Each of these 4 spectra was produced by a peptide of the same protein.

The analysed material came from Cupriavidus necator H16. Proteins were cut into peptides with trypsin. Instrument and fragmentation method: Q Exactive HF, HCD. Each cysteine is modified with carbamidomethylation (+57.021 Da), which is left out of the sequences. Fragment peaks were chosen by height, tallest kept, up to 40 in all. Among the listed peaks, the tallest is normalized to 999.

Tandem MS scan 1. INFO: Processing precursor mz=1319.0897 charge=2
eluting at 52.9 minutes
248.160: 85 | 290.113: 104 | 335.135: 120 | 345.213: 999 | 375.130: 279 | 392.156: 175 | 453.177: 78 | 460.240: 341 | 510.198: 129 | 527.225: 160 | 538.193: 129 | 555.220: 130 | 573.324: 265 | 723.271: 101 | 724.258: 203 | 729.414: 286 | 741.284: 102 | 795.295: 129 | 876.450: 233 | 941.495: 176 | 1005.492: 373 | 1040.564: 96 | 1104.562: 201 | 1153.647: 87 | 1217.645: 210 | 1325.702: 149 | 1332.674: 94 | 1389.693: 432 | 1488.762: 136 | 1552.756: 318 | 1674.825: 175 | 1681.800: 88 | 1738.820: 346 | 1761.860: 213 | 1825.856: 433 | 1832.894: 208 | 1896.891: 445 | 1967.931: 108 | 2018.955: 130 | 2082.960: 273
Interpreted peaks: 248.160 = y2 | 345.213 = y3 | 460.240 = y4 | 573.324 = y5 | 729.414 = y7 | 876.450 = y8 | 1005.492 = y9 | 1104.562 = y10 | 1217.645 = y11 | 1332.674 = y12 | 1389.693 = y13 | 1552.756 = y14 | 1681.800 = y15 | 1738.820 = y16 | 1825.856 = y17 | 1896.891 = y18 | 1967.931 = y19 | 2082.960 = y20 | 335.135 = b3 | 392.156 = b4 | 555.220 = b5 | 741.284 = b7 | 941.495 = y9-CH4SO | 1040.564 = y10-CH4SO | 1153.647 = y11-CH4SO | 1325.702 = y13-CH4SO | 1488.762 = y14-CH4SO | 1674.825 = y16-CH4SO | 1761.860 = y17-CH4SO | 1832.894 = y18-CH4SO | 2018.955 = y20-CH4SO | 375.130 = b4-NH3 | 538.193 = b5-NH3 | 723.271 = b7-H2O | 724.258 = b7-NH3 | 795.295 = b8-NH3 | 527.225 = a5
Possible sequences:
* GNYGYN[Deamidated]AASGEYGDLVEM[Oxidation]GVLDPTK | almost certain

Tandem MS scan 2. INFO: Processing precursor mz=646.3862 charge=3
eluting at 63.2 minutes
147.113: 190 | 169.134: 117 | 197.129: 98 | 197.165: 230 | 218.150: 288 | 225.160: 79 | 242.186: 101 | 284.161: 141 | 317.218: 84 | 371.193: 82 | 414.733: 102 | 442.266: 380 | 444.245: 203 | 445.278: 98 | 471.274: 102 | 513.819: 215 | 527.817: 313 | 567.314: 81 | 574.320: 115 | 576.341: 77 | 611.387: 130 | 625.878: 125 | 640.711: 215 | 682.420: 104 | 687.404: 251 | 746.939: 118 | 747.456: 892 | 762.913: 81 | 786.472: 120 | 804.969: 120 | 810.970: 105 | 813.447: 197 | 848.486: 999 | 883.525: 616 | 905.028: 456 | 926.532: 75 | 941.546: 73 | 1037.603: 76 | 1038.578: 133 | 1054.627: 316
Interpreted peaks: 147.113 = y1 | 218.150 = y2 | 317.218 = y3 | 445.278 = y4 | 574.320 = y5 | 687.404 = y6 | 786.472 = y7 | 883.525 = y8 | 442.266 = y8++ | 747.456 = y13++ | 804.969 = y14++ | 848.486 = y15++ | 905.028 = y16++ | 242.186 = b2 | 444.245 = b4 | 414.733 = b7++ | 941.546 = b8 | 471.274 = b8++ | 1054.627 = b9 | 527.817 = b9++ | 576.341 = b10++ | 625.878 = b11++ | 682.420 = b12++ | 746.939 = b13++ | 810.970 = b14++ | 225.160 = b2-NH3 | 1037.603 = b9-NH3 | 640.711 = precursor-NH3+++ | 169.134 = int(PV-CO) | 197.129 = int(PV) | 371.193 = int(LEQ) | 567.314 = int(PVLEQ)
Possible sequences:
* KISN[Deamidated]IRDLLPVLEQVAK | almost certain

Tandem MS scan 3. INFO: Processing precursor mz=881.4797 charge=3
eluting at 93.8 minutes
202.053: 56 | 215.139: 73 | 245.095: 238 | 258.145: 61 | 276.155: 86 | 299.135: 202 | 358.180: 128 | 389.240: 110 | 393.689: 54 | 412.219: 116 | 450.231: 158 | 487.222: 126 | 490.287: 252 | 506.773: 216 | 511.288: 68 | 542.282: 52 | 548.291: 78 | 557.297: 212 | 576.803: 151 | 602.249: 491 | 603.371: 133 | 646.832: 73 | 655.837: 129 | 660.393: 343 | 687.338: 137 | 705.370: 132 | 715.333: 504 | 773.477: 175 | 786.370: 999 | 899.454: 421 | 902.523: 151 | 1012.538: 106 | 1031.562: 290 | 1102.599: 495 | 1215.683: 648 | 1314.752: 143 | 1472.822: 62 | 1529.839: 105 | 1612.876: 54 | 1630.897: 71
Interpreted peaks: 276.155 = y2 | 389.240 = y3 | 490.287 = y4 | 603.371 = y5 | 660.393 = y6 | 773.477 = y7 | 902.523 = y8 | 1031.562 = y9 | 1102.599 = y10 | 1215.683 = y11 | 1314.752 = y12 | 1472.822 = y14 | 1529.839 = y15 | 1630.897 = y16 | 245.095 = b2 | 358.180 = b3 | 487.222 = b4 | 602.249 = b5 | 715.333 = b6 | 786.370 = b7 | 899.454 = b8 | 1012.538 = b9 | 258.145 = y2-H2O | 1612.876 = y16-H2O | 687.338 = a6 | 215.139 = int(LT)
Possible sequences:
* [Delta:H(2)C(2)]-AM[Oxidation]LEDIAILTGGTVIAEEIGLTLEK | highly likely

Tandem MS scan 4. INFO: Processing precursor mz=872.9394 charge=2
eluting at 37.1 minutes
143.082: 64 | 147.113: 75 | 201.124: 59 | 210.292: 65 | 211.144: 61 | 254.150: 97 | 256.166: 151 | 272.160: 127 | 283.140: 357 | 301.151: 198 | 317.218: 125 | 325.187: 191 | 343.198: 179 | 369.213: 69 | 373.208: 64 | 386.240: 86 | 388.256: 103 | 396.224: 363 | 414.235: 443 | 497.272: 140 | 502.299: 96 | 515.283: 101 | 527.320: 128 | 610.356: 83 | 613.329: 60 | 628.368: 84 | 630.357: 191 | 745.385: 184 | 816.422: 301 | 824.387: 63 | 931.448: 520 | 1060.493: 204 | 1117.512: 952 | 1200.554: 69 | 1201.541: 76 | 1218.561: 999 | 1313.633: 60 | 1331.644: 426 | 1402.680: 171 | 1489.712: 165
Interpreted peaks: 147.113 = y1 | 317.218 = y3 | 388.256 = y4 | 502.299 = y5 | 630.357 = y6 | 745.385 = y7 | 816.422 = y8 | 931.448 = y9 | 1060.493 = y10 | 1117.512 = y11 | 1218.561 = y12 | 1331.644 = y13 | 1402.680 = y14 | 1489.712 = y15 | 143.082 = b2 | 256.166 = b3 | 343.198 = b4 | 414.235 = b5 | 527.320 = b6 | 628.368 = b7 | 613.329 = y6-NH3 | 1200.554 = y12-H2O | 1201.541 = y12-NH3 | 1313.633 = y13-H2O | 325.187 = b4-H2O | 396.224 = b5-H2O | 610.356 = b7-H2O | 386.240 = a5 | 201.124 = int(IS) | 254.150 = int(AIS-H2O) | 272.160 = int(AIS) | 373.208 = int(SALT)
Possible sequences:
* AAISALTGEN[Deamidated]ADQNAGIK | almost certain

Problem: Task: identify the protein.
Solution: Chaperonin GroEL (groEL, Q0KDR7).

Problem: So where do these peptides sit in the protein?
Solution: KISNIRDLLPVLEQVAK (226-242), AMLEDIAILTGGTVIAEEIGLTLEK (287-311), AAISALTGENADQNAGIK (424-441), GNYGYNAASGEYGDLVEMGVLDPTK (474-498).

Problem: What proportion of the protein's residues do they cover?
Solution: Sequence coverage: 85/547 residues, 16%.